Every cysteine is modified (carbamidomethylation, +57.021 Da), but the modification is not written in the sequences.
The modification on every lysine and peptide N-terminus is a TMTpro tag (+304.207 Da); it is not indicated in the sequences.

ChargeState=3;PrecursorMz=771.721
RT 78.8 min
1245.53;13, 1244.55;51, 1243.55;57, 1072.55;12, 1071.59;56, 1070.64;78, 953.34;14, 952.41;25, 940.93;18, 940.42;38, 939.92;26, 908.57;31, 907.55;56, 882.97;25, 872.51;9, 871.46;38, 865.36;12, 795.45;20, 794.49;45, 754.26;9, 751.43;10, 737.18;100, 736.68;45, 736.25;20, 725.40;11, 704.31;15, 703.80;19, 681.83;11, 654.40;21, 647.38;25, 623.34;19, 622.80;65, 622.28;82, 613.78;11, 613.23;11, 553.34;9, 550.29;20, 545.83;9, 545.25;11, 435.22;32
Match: TALGFLYPGHSAEDDYPR (prob. 98%)
Formula: C99[13C]7H154N24[15N]2O32
Monoisotopic mass: 2312.1398 Da
Explained intensity: 59%
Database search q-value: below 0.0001
Neutral mass: 2312.141 Da
Explained peaks:
435.22 → y(3)
545.25 → y(9)^2
550.29 → y(4)
622.28 → y(11)^2
647.38 → b(4)
681.83 → b(10)^2
703.80 → y(12)^2
751.43 → b(12)-H2O^2 or y(13)-H2O^2
794.49 → b(5)
795.45 → b(5) M+1
865.36 → y(7)
907.55 → b(6)
908.57 → b(6) M+1
940.42 → b(15)^2
952.41 → y(8)
953.34 → y(8) M+1
1070.64 → b(7)
1071.59 → b(7) M+1
1243.55 → y(11)
1244.55 → y(11) M+1

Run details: The sample was sourced from Streptomyces formicae. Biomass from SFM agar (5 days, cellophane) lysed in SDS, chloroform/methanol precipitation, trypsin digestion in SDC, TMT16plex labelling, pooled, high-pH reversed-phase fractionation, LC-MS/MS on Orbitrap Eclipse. Recorded for this sample: material: whole-cell biomass; medium: SFM agar; time: 5 days growth. Proteins were digested with trypsin. Fragmentation by CID; spectra measured on Orbitrap Eclipse. MS2 resolution: low (0.5 m/z tolerance).